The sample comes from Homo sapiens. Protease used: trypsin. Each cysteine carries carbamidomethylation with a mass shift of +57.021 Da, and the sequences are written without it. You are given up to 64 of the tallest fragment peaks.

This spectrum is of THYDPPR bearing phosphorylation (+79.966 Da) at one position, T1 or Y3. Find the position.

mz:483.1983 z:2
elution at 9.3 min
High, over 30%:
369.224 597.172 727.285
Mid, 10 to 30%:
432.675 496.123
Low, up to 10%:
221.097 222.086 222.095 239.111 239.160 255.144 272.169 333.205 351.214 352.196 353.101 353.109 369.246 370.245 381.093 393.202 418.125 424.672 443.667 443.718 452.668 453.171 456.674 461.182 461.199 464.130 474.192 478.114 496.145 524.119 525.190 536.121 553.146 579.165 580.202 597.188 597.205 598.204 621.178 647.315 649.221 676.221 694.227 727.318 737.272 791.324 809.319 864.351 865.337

Agreement with b2 at 239.111, y6²⁺ at 432.675 and y5 at 727.285 is found for Y3 but not for T1. Modified at Y3: THY[+79.9663]DPPR.

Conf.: 0.99
Labelled peaks: b2 239.111 | y2-NH3 255.144 | y2 272.169 | y3-H2O 351.214 | y3-NH3 352.196 | y3 369.224 | y6²⁺ 432.675 | b3-H2O 464.130 | prec-H2O²⁺ 474.192 | HY[+79.9663]D internal 496.123 | b4-H2O 579.165 | b4 597.172 | b5-H2O 676.221 | b5 694.227 | y5 727.285 | y6 864.351